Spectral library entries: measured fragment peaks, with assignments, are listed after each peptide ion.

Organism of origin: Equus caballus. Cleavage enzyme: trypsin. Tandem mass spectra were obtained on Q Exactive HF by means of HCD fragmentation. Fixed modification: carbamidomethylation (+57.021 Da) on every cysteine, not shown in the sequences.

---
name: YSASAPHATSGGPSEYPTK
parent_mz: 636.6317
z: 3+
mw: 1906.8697
mzs: [110.072, 119.050, 129.102, 130.086, 136.076, 147.113, 159.077, 167.094, 175.121, 178.087, 199.108, 204.135, 207.126, 223.108, 233.092, 235.120, 248.161, 251.103, 304.130, 306.158, 327.203, 345.214, 434.238, 464.227, 508.278, 535.281, 551.254, 664.327, 666.314, 705.835, 714.842, 724.347, 821.397, 829.397, 872.912, 878.417, 935.449, 1022.482, 1123.528, 1194.567]
intensities: [7, 6, 15, 5, 100, 9, 5, 5, 5, 13, 3, 5, 4, 31, 13, 15, 5, 13, 5, 4, 4, 32, 4, 4, 13, 10, 3, 11, 7, 5, 16, 4, 5, 6, 10, 4, 5, 8, 13, 12]
ann: ["imm(H)", null, "y1-18", "y1-17", "imm(Y)", "y1", "internal SA", null, null, null, "internal PT", null, "internal PH-28", "a2", "b2-18", "internal PH", "y2", "b2", "b3-18", "internal APH", "y3-18", "y3", null, null, "y4", null, "internal PHATSG", null, "y13^2+", "y14-18^2+", "y14^2+", "y6", "y7", "y17^2+", "y18^2+", null, "y9", "y10", "y11", "y12"]
Estimated confidence: 0.99

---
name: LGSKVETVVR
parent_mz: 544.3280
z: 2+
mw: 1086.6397
mzs: [102.055, 110.071, 113.071, 120.081, 129.102, 130.087, 136.076, 141.103, 143.118, 147.113, 159.077, 171.113, 175.119, 181.097, 185.165, 198.124, 204.135, 216.135, 255.146, 258.144, 273.156, 290.116, 307.143, 378.182, 415.758, 459.274, 467.300, 474.304, 479.222, 485.308, 487.786, 535.329, 535.823, 603.346, 665.281, 702.415, 747.350, 830.513, 917.546, 974.561]
intensities: [9, 12, 8, 8, 97, 8, 12, 6, 17, 10, 7, 12, 31, 15, 10, 14, 11, 23, 7, 8, 7, 7, 10, 6, 18, 14, 9, 21, 8, 11, 29, 9, 7, 78, 8, 100, 6, 11, 11, 13]
ann: ["imm(E)", null, null, null, null, null, null, null, "a2", null, null, "b2", "y1", null, null, "internal SK-18", null, "internal SK", "internal GSK-18", "b3", "internal GSK", null, null, null, "y7^2+", "y8^2+", "b5-18", "y4", null, "b5", "y9^2+", null, null, "y5", null, "y6", null, "y7", "y8", "y9"]
Estimated confidence: 0.99

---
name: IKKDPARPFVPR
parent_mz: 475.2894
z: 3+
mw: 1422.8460
mzs: [101.071, 102.055, 110.072, 113.071, 120.081, 127.087, 129.066, 129.102, 130.087, 136.076, 141.102, 143.118, 147.113, 158.093, 159.076, 167.094, 169.097, 175.119, 186.124, 197.128, 204.134, 215.138, 226.119, 255.145, 265.119, 297.156, 417.257, 466.234, 469.247, 470.281, 527.798, 555.305, 555.752, 562.796, 591.313, 591.841, 615.371, 655.894, 715.848, 722.376]
intensities: [10, 10, 20, 5, 16, 4, 4, 100, 10, 29, 11, 20, 13, 4, 10, 13, 8, 24, 7, 7, 7, 7, 7, 6, 5, 5, 7, 7, 7, 73, 9, 7, 5, 6, 13, 36, 6, 12, 5, 8]
ann: [null, null, null, null, "imm(F)", null, null, null, null, null, null, null, null, "y1-17", null, null, null, "y1", "y3^2+", null, null, null, null, "y2-17", null, null, null, null, null, "y8^2+", "y9^2+", null, null, null, null, "y10^2+", "y5", "y11^2+", null, null]
Estimated confidence: 0.99

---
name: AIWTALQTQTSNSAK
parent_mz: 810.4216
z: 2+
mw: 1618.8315
mzs: [120.081, 127.087, 129.102, 130.087, 136.076, 141.102, 143.118, 147.113, 157.133, 159.076, 159.091, 175.119, 186.123, 272.172, 326.171, 341.157, 472.275, 506.259, 525.283, 573.325, 593.774, 607.307, 666.263, 735.362, 779.347, 836.410, 864.436, 892.434, 947.439, 964.466, 1055.501, 1077.554, 1089.487, 1148.588, 1156.559, 1184.549, 1186.550, 1241.561, 1243.566, 1249.630]
intensities: [48, 30, 63, 20, 100, 21, 26, 40, 22, 19, 92, 27, 19, 26, 28, 19, 71, 19, 22, 63, 52, 25, 34, 19, 51, 47, 30, 75, 21, 28, 18, 39, 61, 29, 19, 25, 26, 38, 30, 27]
ann: [null, null, "y1-18", "y1-17", null, null, null, "y1", "a2", null, "imm(W)", null, null, null, null, null, null, "y5", "b5-18", null, null, "y6", null, "y7", null, "y8", null, null, "y9-17", "y9", null, "y10", null, "y11", null, null, null, null, null, "y12"]
Estimated confidence: 0.99

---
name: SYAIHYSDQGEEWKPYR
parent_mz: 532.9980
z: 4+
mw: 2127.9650
mzs: [101.071, 102.055, 110.071, 120.081, 129.102, 130.087, 136.075, 143.117, 147.113, 157.133, 159.092, 175.119, 178.086, 192.081, 193.097, 203.103, 222.656, 223.108, 251.102, 301.129, 322.187, 435.236, 477.242, 497.250, 524.282, 538.797, 563.329, 565.589, 566.250, 576.311, 588.275, 610.329, 689.403, 697.817, 730.438, 749.412, 779.350, 808.394, 878.453, 1064.516]
intensities: [8, 9, 29, 10, 32, 6, 40, 7, 7, 9, 19, 22, 11, 7, 9, 7, 13, 100, 11, 8, 13, 49, 13, 6, 7, 10, 14, 18, 8, 8, 10, 10, 6, 11, 8, 13, 10, 6, 9, 7]
ann: ["imm(Q)", "imm(E)", "imm(H)", null, null, null, "imm(Y)", null, null, null, "imm(W)", "y1", null, null, null, null, null, "a2", "b2", "internal HY", "internal AIH", "y3", null, null, null, null, "y4", "b14^3+", null, null, "y9-17^2+", null, null, "y11^2+", null, "y5", "y12^2+", null, "y6", "y8"]
Estimated confidence: 0.99